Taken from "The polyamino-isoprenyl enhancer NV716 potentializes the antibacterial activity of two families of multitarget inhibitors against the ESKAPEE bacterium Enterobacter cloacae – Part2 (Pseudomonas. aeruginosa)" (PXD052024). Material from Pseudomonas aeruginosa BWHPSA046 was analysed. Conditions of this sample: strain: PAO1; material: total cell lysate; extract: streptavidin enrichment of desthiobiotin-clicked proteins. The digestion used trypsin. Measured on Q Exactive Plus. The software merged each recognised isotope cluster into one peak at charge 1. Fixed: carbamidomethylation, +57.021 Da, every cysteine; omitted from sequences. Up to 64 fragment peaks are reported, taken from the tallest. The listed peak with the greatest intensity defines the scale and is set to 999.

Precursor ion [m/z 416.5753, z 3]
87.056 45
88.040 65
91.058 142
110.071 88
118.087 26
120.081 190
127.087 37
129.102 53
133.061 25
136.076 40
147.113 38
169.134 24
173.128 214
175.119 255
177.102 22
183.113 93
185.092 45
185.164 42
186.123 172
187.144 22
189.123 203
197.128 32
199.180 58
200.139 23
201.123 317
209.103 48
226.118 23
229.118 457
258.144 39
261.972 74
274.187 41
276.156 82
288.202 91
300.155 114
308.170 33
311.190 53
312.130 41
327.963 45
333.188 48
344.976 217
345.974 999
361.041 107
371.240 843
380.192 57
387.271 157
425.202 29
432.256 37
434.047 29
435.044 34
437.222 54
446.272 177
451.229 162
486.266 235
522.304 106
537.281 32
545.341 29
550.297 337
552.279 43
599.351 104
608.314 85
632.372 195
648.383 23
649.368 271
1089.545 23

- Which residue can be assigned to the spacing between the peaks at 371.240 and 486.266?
  They sit 115.026 apart, and that matches aspartate (D) (residue mass 115.027).

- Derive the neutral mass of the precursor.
  Applying (m/z − 1.00728) × 3 yields 1246.704 Da.

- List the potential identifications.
  LEHAVVLDPVR
Reliability: 99%
Next best: -

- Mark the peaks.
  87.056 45 ?
88.040 65 immonium D
91.058 142 ?
110.071 88 immonium H
118.087 26 ?
120.081 190 ?
127.087 37 ?
129.102 53 ?
133.061 25 ?
136.076 40 ?
147.113 38 ?
169.134 24 ?
173.128 214 ?
175.119 255 y1
177.102 22 ?
183.113 93 ?
185.092 45 ?
185.164 42 ?
186.123 172 y3(2+)
187.144 22 ?
189.123 203 ?
197.128 32 ?
199.180 58 ?
200.139 23 ?
201.123 317 ?
209.103 48 ?
226.118 23 b4(2+)
229.118 457 ?
258.144 39 ?
261.972 74 ?
274.187 41 y2
276.156 82 ?
288.202 91 ?
300.155 114 ?
308.170 33 internal HAV
311.190 53 ?
312.130 41 ?
327.963 45 ?
333.188 48 ?
344.976 217 ?
345.974 999 ?
361.041 107 ?
371.240 843 y3
380.192 57 b3
387.271 157 ?
425.202 29 ?
432.256 37 ?
434.047 29 ?
435.044 34 ?
437.222 54 ?
446.272 177 ?
451.229 162 b4
486.266 235 y4
522.304 106 a5
537.281 32 ?
545.341 29 ?
550.297 337 b5
552.279 43 ?
599.351 104 y5
608.314 85 ?
632.372 195 ?
648.383 23 ?
649.368 271 b6
1089.545 23 ?

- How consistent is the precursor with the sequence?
  That is an error of +0.6 ppm, since the calculated m/z is 416.5751.

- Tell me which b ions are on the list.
  b3, b4, b5 and b6.